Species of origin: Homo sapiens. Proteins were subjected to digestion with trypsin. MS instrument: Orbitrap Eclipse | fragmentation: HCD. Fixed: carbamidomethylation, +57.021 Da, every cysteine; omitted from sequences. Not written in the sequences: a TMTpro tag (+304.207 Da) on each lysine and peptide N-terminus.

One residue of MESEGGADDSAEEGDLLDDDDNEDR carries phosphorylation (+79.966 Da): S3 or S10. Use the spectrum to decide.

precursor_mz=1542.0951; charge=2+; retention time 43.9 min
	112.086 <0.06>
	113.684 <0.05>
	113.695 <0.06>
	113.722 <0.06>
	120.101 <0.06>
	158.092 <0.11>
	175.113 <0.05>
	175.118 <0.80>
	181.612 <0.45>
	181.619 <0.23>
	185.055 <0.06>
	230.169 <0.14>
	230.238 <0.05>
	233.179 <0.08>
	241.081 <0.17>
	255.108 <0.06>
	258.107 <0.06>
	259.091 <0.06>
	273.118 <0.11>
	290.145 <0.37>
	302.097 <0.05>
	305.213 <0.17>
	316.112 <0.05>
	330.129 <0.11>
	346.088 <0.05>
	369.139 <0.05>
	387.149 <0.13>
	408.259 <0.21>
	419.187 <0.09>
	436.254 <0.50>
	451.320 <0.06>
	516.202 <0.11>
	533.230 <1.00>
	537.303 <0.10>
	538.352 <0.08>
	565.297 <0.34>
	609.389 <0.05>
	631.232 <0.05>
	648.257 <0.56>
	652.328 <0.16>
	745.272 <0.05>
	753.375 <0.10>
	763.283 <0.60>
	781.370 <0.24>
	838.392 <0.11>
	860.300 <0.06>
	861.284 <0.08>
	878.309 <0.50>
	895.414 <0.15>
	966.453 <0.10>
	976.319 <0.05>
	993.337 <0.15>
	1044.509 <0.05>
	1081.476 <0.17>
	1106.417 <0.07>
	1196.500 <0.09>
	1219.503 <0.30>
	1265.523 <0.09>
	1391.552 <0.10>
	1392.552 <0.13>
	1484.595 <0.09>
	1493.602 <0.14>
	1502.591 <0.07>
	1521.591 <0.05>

The modification must be on S10, not on S3, to fit b3 at 652.328, b4 at 781.370 and b8 at 1081.476. The location is S10: MESEGGADDS(ph)AEEGDLLDDDDNEDR.

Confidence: 0.99
Assigned peaks: 175.12: y1 +R, 290.15: y2 +D, 419.19: y3 +E, 533.23: y4 +N, 648.26: y5 +D, 763.28: y6 +D, 878.31: y7 +D, 993.34: y8 +D, 1106.42: y9 +L, 1219.50: y10 +L, 1391.55: y12 +GD, 436.25: b1 +M, 565.30: b2 +E, 652.33: b3 +S, 781.37: b4 +E, 838.39: b5 +G, 895.41: b6 +G, 966.45: b7 +A, 1081.48: b8 +D, 1196.50: b9 +D, 158.09: y1-NH3, 273.12: y2-NH3, 516.20: y4-NH3, 631.23: y5-NH3, 745.27: y6-H2O, 860.30: y7-H2O, 861.28: y7-NH3, 976.32: y8-NH3, 1502.59: y13-H2O, 1265.52: b10-H3PO4, 408.26: a1, 537.30: a2, 753.38: a4, 241.08: internal EE-H2O, 259.09: internal EE, 302.10: internal ADD, 316.11: internal EEG, 330.13: internal AEE, 346.09: internal DDD, 387.15: internal AEEG, 112.09: immonium R-NH3, 305.21: intact tag, 1392.55: y12 isotope